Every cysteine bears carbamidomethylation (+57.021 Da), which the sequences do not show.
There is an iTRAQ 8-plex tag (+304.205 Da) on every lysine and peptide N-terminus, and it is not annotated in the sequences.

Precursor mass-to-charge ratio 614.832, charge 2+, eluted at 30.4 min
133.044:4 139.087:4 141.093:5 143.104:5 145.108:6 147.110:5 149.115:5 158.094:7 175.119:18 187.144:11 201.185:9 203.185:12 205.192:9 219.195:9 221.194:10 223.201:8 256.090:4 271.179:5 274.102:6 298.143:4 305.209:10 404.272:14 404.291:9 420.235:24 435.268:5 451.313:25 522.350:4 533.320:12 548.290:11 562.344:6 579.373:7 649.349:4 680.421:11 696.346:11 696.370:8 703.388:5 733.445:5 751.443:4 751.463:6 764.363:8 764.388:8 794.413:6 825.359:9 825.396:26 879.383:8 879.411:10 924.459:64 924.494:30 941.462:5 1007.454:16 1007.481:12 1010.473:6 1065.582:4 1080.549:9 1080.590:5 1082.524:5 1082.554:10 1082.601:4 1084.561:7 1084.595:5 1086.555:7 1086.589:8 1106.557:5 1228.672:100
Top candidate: VETCFLR (prob. 90%)
Modifications: only the fixed ones
Chemical formula: C47[13C]7H89N14[15N]O15S
Theoretical neutral mass: 1227.6588 Da
Share of listed intensity explained: 18%
Cleavages seen: 5 of 6
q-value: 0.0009
Source protein: Fibrillin 1 (FBN1, A0ABI7XLN5)
Neutral mass: 1227.649 Da
Order not fixed by the main ion series: T3-C4
Peak assignments: y6 = 825.396 | y1 = 175.119 | b1 = 404.272 | b2 = 533.320 | y5 = 696.346 | tag ion = 305.209 | y1-NH3 = 158.094 | b4 = 794.413 | y2-NH3 = 271.179 | b5 = 941.462 | y3 = 435.268 | imm. C(cam) = 133.044

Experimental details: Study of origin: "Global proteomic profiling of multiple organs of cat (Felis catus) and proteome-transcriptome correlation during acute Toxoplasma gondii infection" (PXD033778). Derived from Felis catus. Conditions of this sample: time: 7 days post-infection. enzyme=trypsin. MS instrument: TripleTOF 5600.